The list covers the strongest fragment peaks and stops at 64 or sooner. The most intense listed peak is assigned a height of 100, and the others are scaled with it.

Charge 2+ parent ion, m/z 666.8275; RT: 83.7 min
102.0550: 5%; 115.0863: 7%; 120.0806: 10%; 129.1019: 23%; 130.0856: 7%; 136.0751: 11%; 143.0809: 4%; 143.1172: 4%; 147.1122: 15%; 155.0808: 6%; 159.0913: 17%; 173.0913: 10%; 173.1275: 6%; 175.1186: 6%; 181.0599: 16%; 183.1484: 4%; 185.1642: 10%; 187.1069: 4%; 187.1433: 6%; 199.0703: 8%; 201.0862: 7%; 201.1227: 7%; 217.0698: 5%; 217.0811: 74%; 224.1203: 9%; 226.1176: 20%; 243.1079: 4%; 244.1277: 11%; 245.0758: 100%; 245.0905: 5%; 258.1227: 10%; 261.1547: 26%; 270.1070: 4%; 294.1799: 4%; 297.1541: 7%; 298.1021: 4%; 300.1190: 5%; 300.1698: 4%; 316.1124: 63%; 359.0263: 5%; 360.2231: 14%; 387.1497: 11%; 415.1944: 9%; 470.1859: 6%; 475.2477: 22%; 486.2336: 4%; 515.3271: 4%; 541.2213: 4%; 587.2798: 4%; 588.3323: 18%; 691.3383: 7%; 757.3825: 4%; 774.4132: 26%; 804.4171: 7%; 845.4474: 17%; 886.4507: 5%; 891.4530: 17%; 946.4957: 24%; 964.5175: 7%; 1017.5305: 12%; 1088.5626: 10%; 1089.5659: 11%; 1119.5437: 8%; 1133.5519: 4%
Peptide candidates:
1. DEAATAWLDVNK (confident)
PTMs: none; Monoisotopic mass: 1331.6357 Da; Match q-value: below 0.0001; Order not fixed by the main ion series: D1-E2
Interpreted peaks:
102.0550: 5% imm E; 115.0863: 7% internal AA-CO; 120.0806: 10% ?; 129.1019: 23% y1-H2O; 130.0856: 7% y1-NH3; 136.0751: 11% ?; 143.0809: 4% internal AA; 143.1172: 4% ?; 147.1122: 15% y1; 155.0808: 6% internal AT-H2O; 159.0913: 17% imm W; 173.0913: 10% internal AT; 173.1275: 6% ?; 175.1186: 6% ?; 181.0599: 16% ?; 183.1484: 4% ?; 185.1642: 10% ?; 187.1069: 4% ?; 187.1433: 6% ?; 199.0703: 8% ?; 201.0862: 7% internal EA; 201.1227: 7% ?; 217.0698: 5% ?; 217.0811: 74% a2; 224.1203: 9% ?; 226.1176: 20% ?; 243.1079: 4% ?; 244.1277: 11% y2-NH3; 245.0758: 100% b2; 245.0905: 5% ?; 258.1227: 10% internal AW; 261.1547: 26% y2; 270.1070: 4% ?; 294.1799: 4% ?; 297.1541: 7% ?; 298.1021: 4% b3-H2O; 300.1190: 5% ?; 300.1698: 4% internal WL; 316.1124: 63% b3; 359.0263: 5% ?; 360.2231: 14% y3; 387.1497: 11% b4; 415.1944: 9% internal WLD; 470.1859: 6% b5-H2O; 475.2477: 22% y4; 486.2336: 4% internal AWLD; 515.3271: 4% ?; 541.2213: 4% b6-H2O; 587.2798: 4% ?; 588.3323: 18% y5; 691.3383: 7% ?; 757.3825: 4% y6-NH3; 774.4132: 26% y6; 804.4171: 7% ?; 845.4474: 17% y7; 886.4507: 5% ?; 891.4530: 17% ?; 946.4957: 24% y8; 964.5175: 7% ?; 1017.5305: 12% y9; 1088.5626: 10% y10; 1089.5659: 11% y10 13C; 1119.5437: 8% ?; 1133.5519: 4% ?

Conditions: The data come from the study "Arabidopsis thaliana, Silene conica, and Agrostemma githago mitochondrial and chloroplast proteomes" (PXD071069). The sample: organism: Arabidopsis thaliana; strain: Col-0; material: purified chloroplasts from rosette leaves; time: about 9 weeks after sowing; medium: potting mix, short day (10 h light); extract: PreOmics iST lysis, S-trap tryptic digest. Proteins were proteolysed with trypsin. The fragmentation method was HCD, and the measurements were made on Q Exactive HF.